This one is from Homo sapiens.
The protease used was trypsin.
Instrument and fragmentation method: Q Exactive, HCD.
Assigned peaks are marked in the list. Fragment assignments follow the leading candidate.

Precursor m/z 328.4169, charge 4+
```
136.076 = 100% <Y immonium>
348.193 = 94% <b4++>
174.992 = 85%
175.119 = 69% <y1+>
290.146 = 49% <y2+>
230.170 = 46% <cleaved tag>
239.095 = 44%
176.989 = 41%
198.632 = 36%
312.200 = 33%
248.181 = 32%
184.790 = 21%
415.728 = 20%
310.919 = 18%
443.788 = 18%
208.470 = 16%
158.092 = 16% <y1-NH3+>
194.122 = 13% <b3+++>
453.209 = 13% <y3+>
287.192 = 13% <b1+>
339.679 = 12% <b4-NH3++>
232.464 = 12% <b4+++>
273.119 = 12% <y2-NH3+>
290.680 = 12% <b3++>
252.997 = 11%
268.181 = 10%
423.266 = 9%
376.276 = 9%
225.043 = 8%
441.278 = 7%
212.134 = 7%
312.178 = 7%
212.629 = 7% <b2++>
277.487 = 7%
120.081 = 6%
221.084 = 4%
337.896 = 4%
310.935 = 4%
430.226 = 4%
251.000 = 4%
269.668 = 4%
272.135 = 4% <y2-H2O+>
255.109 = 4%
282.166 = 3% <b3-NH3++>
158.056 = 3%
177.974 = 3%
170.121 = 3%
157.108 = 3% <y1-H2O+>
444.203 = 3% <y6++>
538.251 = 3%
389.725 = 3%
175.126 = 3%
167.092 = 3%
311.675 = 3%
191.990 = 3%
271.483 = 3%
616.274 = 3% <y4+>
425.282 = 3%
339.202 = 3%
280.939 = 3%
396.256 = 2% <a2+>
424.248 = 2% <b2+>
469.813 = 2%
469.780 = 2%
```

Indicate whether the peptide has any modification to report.
Yes, report a TMT 6/10/11-plex tag on the N-terminus.

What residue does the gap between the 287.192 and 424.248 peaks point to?
The step is 137.056; histidine (H) has residue mass 137.059 and matches it.

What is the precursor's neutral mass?
1309.638 Da, the result of (m/z minus 1.00728) times 4.

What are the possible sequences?
(+229.16)-GHRDYYDR (prob. 99%)

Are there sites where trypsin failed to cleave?
1 left uncut: after R3.